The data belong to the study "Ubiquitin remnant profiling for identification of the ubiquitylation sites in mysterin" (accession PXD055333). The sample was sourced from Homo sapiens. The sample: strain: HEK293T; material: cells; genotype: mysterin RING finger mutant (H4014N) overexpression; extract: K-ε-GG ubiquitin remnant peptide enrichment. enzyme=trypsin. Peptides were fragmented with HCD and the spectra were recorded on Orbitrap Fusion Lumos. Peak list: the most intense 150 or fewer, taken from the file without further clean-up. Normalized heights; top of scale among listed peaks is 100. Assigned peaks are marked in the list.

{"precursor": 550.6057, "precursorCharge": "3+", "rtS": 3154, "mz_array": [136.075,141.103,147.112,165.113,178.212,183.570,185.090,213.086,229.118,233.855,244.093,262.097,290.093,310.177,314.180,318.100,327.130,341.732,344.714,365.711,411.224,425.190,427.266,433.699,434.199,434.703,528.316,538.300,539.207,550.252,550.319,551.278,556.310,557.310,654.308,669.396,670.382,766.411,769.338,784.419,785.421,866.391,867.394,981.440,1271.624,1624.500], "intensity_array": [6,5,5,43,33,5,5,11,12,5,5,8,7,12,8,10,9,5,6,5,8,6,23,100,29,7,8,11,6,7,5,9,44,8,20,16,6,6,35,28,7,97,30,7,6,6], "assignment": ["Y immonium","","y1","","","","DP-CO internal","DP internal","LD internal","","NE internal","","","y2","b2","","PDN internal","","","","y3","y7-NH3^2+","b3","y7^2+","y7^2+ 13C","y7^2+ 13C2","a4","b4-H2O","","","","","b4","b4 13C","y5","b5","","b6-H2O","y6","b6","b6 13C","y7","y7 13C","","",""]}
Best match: K[GG]ALELDPDNETYK [secure]
PTMs: a diglycine remnant of ubiquitin on K1
Elemental formula: C71H112N18O27
Monoisotopic mass: 1648.7944 Da
Mass error: +0.5 ppm
Matched intensity: 75%
Cleavages seen: 10 of 12